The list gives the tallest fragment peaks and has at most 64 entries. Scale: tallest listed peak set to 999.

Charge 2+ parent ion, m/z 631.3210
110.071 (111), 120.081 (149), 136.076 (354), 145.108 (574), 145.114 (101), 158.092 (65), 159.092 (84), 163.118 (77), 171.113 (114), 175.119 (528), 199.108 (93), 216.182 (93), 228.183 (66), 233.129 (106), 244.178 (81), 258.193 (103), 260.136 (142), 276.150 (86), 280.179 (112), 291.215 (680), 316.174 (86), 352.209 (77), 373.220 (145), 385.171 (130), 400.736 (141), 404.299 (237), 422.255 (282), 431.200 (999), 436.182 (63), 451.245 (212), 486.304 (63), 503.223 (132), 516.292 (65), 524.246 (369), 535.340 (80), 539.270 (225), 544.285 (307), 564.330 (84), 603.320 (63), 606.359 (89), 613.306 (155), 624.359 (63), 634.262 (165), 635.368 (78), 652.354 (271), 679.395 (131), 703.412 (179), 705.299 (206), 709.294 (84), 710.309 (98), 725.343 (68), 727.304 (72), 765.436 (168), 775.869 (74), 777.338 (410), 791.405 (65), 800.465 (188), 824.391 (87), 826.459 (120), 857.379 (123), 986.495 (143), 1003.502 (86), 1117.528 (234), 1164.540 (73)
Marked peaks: 291.215 y1 +K(+144.10) | 422.255 y2 +M | 535.340 y3 +I | 679.395 y5 +GS | 826.459 y6 +F | 986.495 y7 +C(+57.02) | 276.150 b1 +(+144.10)-M | 436.182 b2 +C(+57.02) | 727.304 b5 +FGS | 709.294 b5-H2O | 120.081 imm(F) | 145.108 tag ion
Top hit: (+144.10)-MC(+57.02)FGSIMK(+144.10)
Certainty: confident, 99%
Runners-up: none
Calculated monoisotopic mass: 1260.6272 Da
Intensity explained: 23%
Cleavages seen: 6 of 7
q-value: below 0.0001
Protein: Actin-related protein T3 (Actrt3, Q8BXF8)
Protein positions: 271-278
Neutral mass: 1260.627 Da
Stretches of unproven order: G4-S5

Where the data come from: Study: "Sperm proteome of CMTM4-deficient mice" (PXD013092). The sample comes from Mus musculus. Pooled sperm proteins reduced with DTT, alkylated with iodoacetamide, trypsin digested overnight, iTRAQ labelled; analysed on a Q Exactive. Conditions of this sample: material: sperm; itraq mix: Cmtm4 knockout and wild type. The protein sample was treated with trypsin for digestion. Which instrument? Q Exactive.